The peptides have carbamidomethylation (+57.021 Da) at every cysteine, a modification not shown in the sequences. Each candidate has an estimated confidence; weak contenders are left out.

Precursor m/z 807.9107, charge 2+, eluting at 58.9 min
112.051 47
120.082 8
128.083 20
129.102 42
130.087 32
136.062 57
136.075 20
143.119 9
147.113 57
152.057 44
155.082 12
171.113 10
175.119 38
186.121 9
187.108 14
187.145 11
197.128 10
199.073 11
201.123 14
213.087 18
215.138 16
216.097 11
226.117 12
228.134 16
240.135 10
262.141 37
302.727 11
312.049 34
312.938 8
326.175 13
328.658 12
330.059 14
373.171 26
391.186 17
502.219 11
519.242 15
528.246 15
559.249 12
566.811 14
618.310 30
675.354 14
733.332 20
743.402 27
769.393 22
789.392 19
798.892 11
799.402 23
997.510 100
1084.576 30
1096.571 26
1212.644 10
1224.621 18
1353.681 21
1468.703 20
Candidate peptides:
  NRAGEQILDVQEDK (confidence 99%)
Mods: none
Theoretical neutral mass: 1613.8009 Da
Precursor error: +3.7 ppm
Matched intensity: 47%
Bond coverage: 8 of 13
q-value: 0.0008
From protein: Eukaryotic translation initiation factor 3 subunit G (eif-3.G, Q19706)
Location: 103-116
Organism: Caenorhabditis elegans
Neutral mass: 1613.807 Da
Residues the ladder does not order: N1-E5, Q6-I7
Assigned peaks:
112.051 47 n/a
120.082 8 n/a
128.083 20 n/a
129.102 42 y1-H2O
130.087 32 y1-NH3
136.062 57 n/a
136.075 20 n/a
143.119 9 n/a
147.113 57 y1
152.057 44 n/a
155.082 12 n/a
171.113 10 n/a
175.119 38 n/a
186.121 9 n/a
187.108 14 n/a
187.145 11 n/a
197.128 10 n/a
199.073 11 n/a
201.123 14 n/a
213.087 18 n/a
215.138 16 n/a
216.097 11 n/a
226.117 12 n/a
228.134 16 internal-VQ
240.135 10 n/a
262.141 37 y2
302.727 11 n/a
312.049 34 n/a
312.938 8 n/a
326.175 13 n/a
328.658 12 n/a
330.059 14 n/a
373.171 26 y3-H2O
391.186 17 y3
502.219 11 y4-NH3
519.242 15 y4
528.246 15 b5
559.249 12 n/a
566.811 14 n/a
618.310 30 y5
675.354 14 n/a
733.332 20 y6
743.402 27 n/a
769.393 22 b7
789.392 19 n/a
798.892 11 parent-H2O++
799.402 23 parent-NH3++
997.510 100 b9
1084.576 30 n/a
1096.571 26 b10
1212.644 10 n/a
1224.621 18 b11
1353.681 21 b12
1468.703 20 b13

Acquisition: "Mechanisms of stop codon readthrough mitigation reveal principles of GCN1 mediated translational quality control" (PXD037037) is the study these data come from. Species in the dataset: Caenorhabditis elegans and Homo sapiens. Enzymatic digestion was performed using trypsin. Acquisition details: instrument Q Exactive HF, fragmentation HCD.